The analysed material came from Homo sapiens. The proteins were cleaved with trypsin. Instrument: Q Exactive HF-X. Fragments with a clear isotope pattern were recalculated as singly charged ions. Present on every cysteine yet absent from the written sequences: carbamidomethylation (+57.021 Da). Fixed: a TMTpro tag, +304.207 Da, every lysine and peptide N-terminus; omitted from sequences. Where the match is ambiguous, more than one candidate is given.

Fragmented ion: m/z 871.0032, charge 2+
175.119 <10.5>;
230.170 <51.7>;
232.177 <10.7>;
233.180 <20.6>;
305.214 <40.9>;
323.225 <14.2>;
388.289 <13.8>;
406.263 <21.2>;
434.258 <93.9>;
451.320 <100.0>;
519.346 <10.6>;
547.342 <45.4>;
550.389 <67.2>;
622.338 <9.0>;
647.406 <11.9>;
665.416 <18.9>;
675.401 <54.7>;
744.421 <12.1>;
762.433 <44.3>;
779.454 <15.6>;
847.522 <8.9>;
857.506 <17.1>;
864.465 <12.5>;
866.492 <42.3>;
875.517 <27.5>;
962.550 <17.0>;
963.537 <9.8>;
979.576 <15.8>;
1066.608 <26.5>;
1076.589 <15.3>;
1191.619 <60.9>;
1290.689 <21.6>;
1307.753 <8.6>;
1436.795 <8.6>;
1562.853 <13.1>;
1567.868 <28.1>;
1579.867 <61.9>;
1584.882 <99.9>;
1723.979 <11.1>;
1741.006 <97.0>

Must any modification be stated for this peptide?
No reportable modification.

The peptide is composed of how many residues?
10 residues long.

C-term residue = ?
Lysine, i.e. K.

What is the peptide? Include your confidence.
1) ELQSLSNDVK	secure, 99%

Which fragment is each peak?
cleaved tag: 305.214
a1: 406.263
b1: 434.258
y1: 451.320
a2: 519.346
b2: 547.342
y2: 550.389
a3: 647.406
y3: 665.416
b3: 675.401
b4-H2O: 744.421
b4: 762.433
y4: 779.454
a5: 847.522
b5-H2O: 857.506
y5: 866.492
b5: 875.517
b6: 962.550
y6: 979.576
y7: 1066.608
b7: 1076.589
b8: 1191.619
b9: 1290.689
y9: 1307.753
prec: 1741.006

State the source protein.
Multimerin-2 (MMRN2, Q9H8L6), residues 700 to 709.

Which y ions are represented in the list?
y1, y2, y3, y4, y5, y6, y7 and y9.

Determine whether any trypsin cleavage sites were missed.
No.

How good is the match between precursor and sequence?
We calculate m/z 871.0030, so the error is +0.2 ppm.